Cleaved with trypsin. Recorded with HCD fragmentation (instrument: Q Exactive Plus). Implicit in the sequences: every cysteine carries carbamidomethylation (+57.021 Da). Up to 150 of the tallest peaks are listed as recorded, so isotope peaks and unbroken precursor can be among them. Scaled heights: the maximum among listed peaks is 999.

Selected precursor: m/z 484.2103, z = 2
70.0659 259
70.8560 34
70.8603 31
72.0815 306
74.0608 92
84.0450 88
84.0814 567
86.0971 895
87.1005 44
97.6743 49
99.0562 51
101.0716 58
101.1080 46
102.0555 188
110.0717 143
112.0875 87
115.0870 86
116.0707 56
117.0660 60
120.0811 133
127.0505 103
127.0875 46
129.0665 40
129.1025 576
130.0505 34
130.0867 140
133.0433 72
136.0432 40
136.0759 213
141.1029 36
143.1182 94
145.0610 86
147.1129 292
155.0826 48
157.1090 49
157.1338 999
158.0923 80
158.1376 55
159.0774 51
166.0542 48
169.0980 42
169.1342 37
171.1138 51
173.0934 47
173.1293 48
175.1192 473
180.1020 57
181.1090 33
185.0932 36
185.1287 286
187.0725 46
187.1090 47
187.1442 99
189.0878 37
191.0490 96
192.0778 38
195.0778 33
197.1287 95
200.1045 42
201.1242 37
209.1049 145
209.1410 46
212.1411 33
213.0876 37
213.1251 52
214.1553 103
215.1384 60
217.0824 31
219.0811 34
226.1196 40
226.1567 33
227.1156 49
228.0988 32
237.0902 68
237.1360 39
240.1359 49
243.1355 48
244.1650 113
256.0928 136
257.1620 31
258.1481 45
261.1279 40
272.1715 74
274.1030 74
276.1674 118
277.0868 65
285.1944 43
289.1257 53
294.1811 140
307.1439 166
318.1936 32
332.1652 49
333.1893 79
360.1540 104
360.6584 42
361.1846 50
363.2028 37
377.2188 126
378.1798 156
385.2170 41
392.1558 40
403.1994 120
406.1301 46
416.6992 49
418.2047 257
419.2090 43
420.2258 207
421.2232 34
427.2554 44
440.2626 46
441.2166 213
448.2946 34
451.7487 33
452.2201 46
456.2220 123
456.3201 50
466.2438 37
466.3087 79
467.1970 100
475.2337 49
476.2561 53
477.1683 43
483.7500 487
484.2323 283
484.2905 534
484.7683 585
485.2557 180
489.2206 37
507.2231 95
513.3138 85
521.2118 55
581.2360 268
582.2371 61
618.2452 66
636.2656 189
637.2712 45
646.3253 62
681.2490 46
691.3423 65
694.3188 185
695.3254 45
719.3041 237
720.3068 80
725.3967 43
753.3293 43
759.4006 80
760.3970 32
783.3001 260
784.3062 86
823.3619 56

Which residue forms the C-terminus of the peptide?
Arginine, R.

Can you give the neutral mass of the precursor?
Mass (neutral) 966.406 Da, computed as (m/z − 1.00728) × 2.

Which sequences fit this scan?
1) GSELM(+31.99)GGER (90%)

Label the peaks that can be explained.
L/I immonium 86.0971
y1 175.1192
y5 581.2360
y4 418.2047
E immonium 102.0555
y6 694.3188
b3-H2O 256.0928
b2-H2O 127.0505
E-H2O immonium 84.0450
R-NH3 immonium 112.0875
b2 145.0610
y1-NH3 158.0923
b3 274.1030
y5 isotope 582.2371
a2 117.0660
y7 823.3619
y3 361.1846
y1-H2O 157.1090
y6 isotope 695.3254
L/I immonium isotope 87.1005
y4 isotope 419.2090